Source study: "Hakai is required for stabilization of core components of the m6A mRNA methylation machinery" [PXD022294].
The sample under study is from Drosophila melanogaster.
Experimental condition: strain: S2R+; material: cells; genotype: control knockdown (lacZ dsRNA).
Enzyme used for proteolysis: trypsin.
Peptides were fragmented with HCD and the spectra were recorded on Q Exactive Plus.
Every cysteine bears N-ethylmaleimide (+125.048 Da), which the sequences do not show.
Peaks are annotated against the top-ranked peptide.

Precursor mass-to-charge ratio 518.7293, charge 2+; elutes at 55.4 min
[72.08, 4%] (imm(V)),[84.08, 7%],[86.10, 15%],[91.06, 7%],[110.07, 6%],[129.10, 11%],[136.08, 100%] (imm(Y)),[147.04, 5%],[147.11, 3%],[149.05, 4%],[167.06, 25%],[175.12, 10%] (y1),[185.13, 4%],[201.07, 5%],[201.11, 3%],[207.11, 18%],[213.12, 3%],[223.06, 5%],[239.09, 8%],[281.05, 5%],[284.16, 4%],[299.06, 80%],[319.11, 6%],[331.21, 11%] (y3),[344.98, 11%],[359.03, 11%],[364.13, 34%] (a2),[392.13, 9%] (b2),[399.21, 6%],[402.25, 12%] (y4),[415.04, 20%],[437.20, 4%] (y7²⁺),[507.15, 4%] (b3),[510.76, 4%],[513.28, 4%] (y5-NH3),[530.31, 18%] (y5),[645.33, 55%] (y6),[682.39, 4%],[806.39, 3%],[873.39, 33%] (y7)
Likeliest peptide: YCDQAGVR, probability 99%
Formula: C43H65N13O15S
Precursor mass error: -0.3 ppm
Intensity explained: 51%
Bond coverage: 6 of 7
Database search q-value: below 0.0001
Protein match: Exportin-2 (Cse1, Q9XZU1)
Position in protein: 966-973
Protein's organism: Drosophila melanogaster